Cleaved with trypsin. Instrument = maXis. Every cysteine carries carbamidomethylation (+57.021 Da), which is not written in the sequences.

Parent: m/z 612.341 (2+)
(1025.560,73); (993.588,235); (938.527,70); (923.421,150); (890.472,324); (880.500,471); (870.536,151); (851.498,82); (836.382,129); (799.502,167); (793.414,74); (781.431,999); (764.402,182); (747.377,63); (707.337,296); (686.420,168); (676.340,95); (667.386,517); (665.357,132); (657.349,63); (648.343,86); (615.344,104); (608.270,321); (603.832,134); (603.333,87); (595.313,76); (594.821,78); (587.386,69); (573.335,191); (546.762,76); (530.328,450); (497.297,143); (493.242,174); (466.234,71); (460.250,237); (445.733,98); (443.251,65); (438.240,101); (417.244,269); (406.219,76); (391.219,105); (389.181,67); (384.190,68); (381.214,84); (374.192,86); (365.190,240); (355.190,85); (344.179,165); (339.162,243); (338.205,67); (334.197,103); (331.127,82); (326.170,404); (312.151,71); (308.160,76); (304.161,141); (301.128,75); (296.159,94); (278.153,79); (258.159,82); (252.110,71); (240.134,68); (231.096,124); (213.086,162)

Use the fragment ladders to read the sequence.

Since the precursor at m/z 612.341 has charge 2+, its neutral mass is 1222.667 Da.

The y series goes from the C-terminus, and its starting value is water plus a proton (19.018):
y2 304.161: +285.143 = possibly E + R, or V + W (order not shown)
y3 417.244: +113.083 = L/I
y4 530.328: +113.084 = L/I
y5 667.386: +137.058 = H
y6 781.431: +114.045 = N
y7 880.500: +99.069 = V
y8 993.588: +113.088 = L/I
How far from the last y ion to MH+? 230.09 = possibly E + T (order not shown)

Start at 1.007 (a proton) and follow the b series from the N-terminus:
b2 231.096: +230.089 = possibly E + T (order not shown)
b3 344.179: +113.083 = L/I
b4 443.251: +99.072 = V

Reading, N- to C-terminus: (230.089 Da)LVNHLL(285.143 Da) (unresolved stretches are given as masses). Any L could be I.

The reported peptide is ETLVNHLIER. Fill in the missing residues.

230.089 = ET (calculated 230.090)
285.143 = ER (calculated 285.144)
Whole peptide: calculated 1222.667 Da, measured 1222.667.

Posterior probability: 0.99
Matched peaks:
y(2): 304.161
y(3): 417.244
y(4): 530.328
y(5): 667.386
y(5)^2+: 334.197
y(6): 781.431
y(6)^2+: 391.219
y(7): 880.500
y(8): 993.588
y(8)^2+: 497.297
b(2): 231.096
b(3): 344.179
b(4): 443.251
y(6)-17: 764.402
b(2)-18: 213.086
b(3)-18: 326.170
b(6)-18: 676.340
b(6)-17^2+: 339.162
precursor-18^2+: 603.333
precursor-17^2+: 603.832
NH internal: 252.110
NHL internal: 365.190